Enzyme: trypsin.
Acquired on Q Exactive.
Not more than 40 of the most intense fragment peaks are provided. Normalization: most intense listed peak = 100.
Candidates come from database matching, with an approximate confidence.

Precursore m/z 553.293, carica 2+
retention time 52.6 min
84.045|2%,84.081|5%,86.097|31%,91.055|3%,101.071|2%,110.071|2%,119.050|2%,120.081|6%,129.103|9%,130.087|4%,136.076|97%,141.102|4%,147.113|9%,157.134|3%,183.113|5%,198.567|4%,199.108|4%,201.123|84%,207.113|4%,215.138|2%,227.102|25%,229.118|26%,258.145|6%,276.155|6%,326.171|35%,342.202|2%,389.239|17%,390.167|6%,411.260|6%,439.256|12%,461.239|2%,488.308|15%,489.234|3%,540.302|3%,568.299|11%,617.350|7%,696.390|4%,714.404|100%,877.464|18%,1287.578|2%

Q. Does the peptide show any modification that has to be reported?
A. The answer is no.

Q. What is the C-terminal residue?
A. Lysine (K).

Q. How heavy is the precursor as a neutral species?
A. Mass (neutral) 1104.571 Da, computed as (m/z − 1.00728) × 2.

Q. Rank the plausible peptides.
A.
- DLYPEVLEK | 0.99

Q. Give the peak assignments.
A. 84.045 [Imm-E-H2O], 84.081 [Imm-K-NH3], 86.097 [Imm-L/I], 129.103 [y1-H2O], 130.087 [y1-NH3], 136.076 [Imm-Y], 147.113 [y1], 199.108 [internal PE-CO], 201.123 [a2], 227.102 [internal PE], 229.118 [b2], 258.145 [y2-H2O], 276.155 [y2], 326.171 [internal PEV], 342.202 [internal EVL], 389.239 [y3], 390.167 [internal YPE], 439.256 [internal PEVL], 461.239 [a4], 488.308 [y4], 489.234 [b4], 568.299 [internal PEVLE], 617.350 [y5], 696.390 [y6-H2O], 714.404 [y6], 877.464 [y7]

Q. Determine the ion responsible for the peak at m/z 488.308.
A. The ion y4 accounts for m/z 488.308: the last 4 residues (VLEK), charge 1+.

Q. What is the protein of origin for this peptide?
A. Alpha-glucosidase (FUT82_16540, A0AAE6M9L0, Treponema phagedenis), residues 214 to 222 (other genes whose proteins hold it: 1).

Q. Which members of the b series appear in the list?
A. b2 and b4.

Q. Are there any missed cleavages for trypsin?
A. None present.